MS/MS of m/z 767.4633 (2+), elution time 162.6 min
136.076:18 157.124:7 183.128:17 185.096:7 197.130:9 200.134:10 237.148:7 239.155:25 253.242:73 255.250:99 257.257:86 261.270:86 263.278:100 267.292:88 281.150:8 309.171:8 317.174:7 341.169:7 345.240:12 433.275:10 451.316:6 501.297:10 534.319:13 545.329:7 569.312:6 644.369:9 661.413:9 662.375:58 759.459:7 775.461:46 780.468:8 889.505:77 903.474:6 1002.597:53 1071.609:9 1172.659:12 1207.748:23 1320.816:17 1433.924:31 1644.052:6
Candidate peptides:
  [+304.2071]-QTQLNLSTLLV (99%)
Modified residues: a TMTpro tag on the N-terminus; Formula: C62[13C]7H121N15[15N]2O21; Calculated monoisotopic mass: 1532.9098 Da; Error: +1.4 ppm; Matched intensity: 27%; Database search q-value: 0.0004; Protein match: Fatty acid synthase (Fasn, G3GXD7); Location: 2206-2216; Organism: Cricetulus griseus; Precursor neutral mass: 1532.912 Da; Residues whose order the peaks leave open: S7-V11
Ions assigned: y7+ = 759.459, b1+ = 433.275, b2+ = 534.319, b3+ = 662.375, b4+ = 775.461, b5+ = 889.505, b6+ = 1002.597, b3-H2O+ = 644.369, b7-H2O+ = 1071.609, b8-H2O+ = 1172.659

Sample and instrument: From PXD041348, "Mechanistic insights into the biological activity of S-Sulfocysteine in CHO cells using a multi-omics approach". This sample is of Cricetulus griseus origin. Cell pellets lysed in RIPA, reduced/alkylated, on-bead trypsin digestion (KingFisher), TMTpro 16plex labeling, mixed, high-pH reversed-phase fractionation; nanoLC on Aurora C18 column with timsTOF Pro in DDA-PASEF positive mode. Sample conditions: run type: fraction series; strain: CHO-K1 GS; material: cells; extract: tryptic peptides, high pH reversed-phase fraction; fraction: fraction 3. Protein digestion was performed with trypsin. Instrument for these spectra: timsTOF Pro.